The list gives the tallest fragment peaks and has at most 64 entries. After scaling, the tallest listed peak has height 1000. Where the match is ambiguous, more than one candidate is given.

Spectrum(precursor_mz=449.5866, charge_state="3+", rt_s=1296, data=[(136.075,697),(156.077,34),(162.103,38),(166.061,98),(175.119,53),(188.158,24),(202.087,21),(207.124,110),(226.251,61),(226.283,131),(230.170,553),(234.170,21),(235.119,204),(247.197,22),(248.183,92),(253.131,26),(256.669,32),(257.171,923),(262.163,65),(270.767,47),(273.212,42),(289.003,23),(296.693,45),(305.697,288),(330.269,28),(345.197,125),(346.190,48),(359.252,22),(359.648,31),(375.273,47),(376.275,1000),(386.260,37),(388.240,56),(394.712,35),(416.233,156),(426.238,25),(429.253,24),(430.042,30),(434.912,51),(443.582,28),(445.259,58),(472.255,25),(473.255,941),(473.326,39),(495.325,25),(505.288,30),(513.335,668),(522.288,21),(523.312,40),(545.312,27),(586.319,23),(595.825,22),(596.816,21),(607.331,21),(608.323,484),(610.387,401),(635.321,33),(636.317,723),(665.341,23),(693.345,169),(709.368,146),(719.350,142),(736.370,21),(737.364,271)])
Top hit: [TMT6plex]-DAGYTPHK[TMT6plex], 0.99
Chemical formula: C55[13C]8H97N13[15N]2O17
Share of listed intensity explained: 82%
Bond coverage: 7 of 7
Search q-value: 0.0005
Fragment ions: 376.28 [y1] | 513.34 [y2] | 257.17 [y2^2] | 610.39 [y3] | 305.70 [y3^2] | 345.20 [b1] | 416.23 [b2] | 473.26 [b3] | 636.32 [b4] | 737.36 [b5] | 359.25 [y1-NH3] | 495.33 [y2-H2O] | 719.35 [b5-H2O] | 388.24 [a2] | 445.26 [a3] | 608.32 [a4] | 709.37 [a5] | 443.58 [parent-H2O^3] | 207.12 [int. PH-CO] | 235.12 [int. PH] | 136.08 [Imm-Y] | 230.17 [tag ion]

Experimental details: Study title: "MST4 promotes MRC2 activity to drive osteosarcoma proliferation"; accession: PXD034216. Source organism: Homo sapiens. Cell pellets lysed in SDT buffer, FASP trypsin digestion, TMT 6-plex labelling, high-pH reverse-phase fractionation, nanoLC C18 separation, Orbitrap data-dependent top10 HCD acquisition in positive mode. Sample details: strain: SaOS-2; material: osteosarcoma cells; tmt mix: MST4 overexpression and empty vector control, three replicates each. Proteolysis was carried out with trypsin. Fragmentation by HCD; spectra measured on Orbitrap Fusion.